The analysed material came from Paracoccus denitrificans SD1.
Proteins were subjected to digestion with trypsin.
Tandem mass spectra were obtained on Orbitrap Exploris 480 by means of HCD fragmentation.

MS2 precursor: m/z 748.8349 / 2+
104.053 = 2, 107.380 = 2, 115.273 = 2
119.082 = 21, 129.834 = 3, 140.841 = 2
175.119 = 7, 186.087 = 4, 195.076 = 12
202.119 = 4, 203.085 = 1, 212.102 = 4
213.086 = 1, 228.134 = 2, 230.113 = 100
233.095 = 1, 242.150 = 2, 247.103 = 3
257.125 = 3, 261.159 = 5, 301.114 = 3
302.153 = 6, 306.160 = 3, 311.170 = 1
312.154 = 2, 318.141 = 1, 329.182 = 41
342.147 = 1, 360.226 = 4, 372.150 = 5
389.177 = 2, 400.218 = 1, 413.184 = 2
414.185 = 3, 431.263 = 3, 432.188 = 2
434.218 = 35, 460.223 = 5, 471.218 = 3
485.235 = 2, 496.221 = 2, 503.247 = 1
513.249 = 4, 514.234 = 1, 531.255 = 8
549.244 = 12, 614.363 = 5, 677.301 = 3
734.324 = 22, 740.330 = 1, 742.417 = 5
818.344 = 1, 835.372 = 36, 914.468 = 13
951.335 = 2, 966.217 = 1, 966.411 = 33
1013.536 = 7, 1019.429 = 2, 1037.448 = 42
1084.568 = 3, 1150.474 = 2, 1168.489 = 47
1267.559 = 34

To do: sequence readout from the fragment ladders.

Converting the precursor at m/z 748.8349 (2+) to neutral mass gives 1495.655 Da.

y ions read from the C-terminal end; the starting point is water plus a proton (19.018):
y1 175.119: +156.101 = R
y2 306.160: +131.041 = M
y(n) 434.218: +128.058 = a mass that would fit Q, or A + G
y(n) 549.244: +115.026 = maybe D
y(n) 677.301: +128.057 = Q
y(n) 734.324: +57.023 = G
y(n) 835.372: +101.048 = T
y(n) 966.411: +131.039 = M
y(n) 1037.448: +71.037 = A
y(n) 1168.489: +131.041 = M
y(n) 1267.559: +99.070 = V
What is left from the last y ion to MH+: 229.10 = a mass that would fit Q + T

b ions read from the N-terminal end; the starting point is a proton (1.007):
b2 230.113: +229.106 = a mass that would fit Q + T
b3 329.182: +99.069 = V
b4 460.223: +131.041 = M
b5 531.255: +71.032 = A

These singly charged ions give only part of the sequence: {229.106}VMAMTGQ{115.026}{128.058}MR.

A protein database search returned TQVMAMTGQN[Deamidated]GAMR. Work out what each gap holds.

The gap of 229.106 is TQ, calculated 229.106.
The gap of 115.026 is N[Deamidated], calculated 115.027.
The gap of 128.058 is GA, calculated 128.059.
Total: 1495.658 Da calculated, 1495.655 Da from the precursor.

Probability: 0.99
Annotation: 104.05 -> Imm-M | 175.12 -> y1 | 186.09 -> internal GQ | 202.12 -> a2 | 203.09 -> internal MA | 212.10 -> b2-H2O | 213.09 -> b2-NH3 | 228.13 -> internal QV | 230.11 -> b2 | 233.10 -> internal MT | 301.11 -> internal GQN[Deamidated] | 302.15 -> internal VMA | 306.16 -> y2 | 311.17 -> b3-H2O | 312.15 -> b3-NH3 | 329.18 -> b3 | 372.15 -> internal QN[Deamidated]GA | 434.22 -> y4 | 460.22 -> b4 | 513.25 -> b5-H2O | 514.23 -> b5-NH3 | 531.26 -> b5 | 549.24 -> y5 | 677.30 -> y6 | 734.32 -> y7 | 818.34 -> y8-NH3 | 835.37 -> y8 | 966.41 -> y9 | 1037.45 -> y10 | 1150.47 -> y11-H2O | 1168.49 -> y11 | 1267.56 -> y12